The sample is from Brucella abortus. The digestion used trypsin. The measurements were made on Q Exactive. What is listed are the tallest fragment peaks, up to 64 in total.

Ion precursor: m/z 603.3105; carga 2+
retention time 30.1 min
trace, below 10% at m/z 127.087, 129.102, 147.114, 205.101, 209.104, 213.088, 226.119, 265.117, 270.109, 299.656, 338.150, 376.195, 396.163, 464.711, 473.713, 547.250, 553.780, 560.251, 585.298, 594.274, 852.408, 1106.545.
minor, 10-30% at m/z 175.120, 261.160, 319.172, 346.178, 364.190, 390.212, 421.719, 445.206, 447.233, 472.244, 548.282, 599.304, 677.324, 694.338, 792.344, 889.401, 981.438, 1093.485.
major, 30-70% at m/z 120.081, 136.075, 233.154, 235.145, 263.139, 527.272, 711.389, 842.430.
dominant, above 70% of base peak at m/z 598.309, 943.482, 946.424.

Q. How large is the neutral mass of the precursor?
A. Mass (neutral) 1204.606 Da, computed as (m/z − 1.00728) × 2.

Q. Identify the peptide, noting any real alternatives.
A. VYTMLAHASGR
Confidence in the match: secure
Competing matches: none found

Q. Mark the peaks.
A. y9 (943.482) | y6 (598.309) | imm. Y (136.075) | a2 (235.145) | y8 (842.430) | y7 (711.389) | y5 (527.272) | b2 (263.139) | y4 (390.212) | b3 (364.190) | b3-H2O (346.178) | y1 (175.120) | y9^2+ (472.244) | y3 (319.172) | y8^2+ (421.719) | y10 (1106.545) | y6^2+ (299.656) | int YTM (396.163) | y10^2+ (553.780) | int AH (209.104)
Probably co-isolated: IFGPDETASNR, charge 2, m/z 603.79; its peaks: b2 (261.160) | y3 (376.195) | y4 (447.233) | y5 (548.282) | y6 (677.324) | y8 (889.401) | y9 (946.424)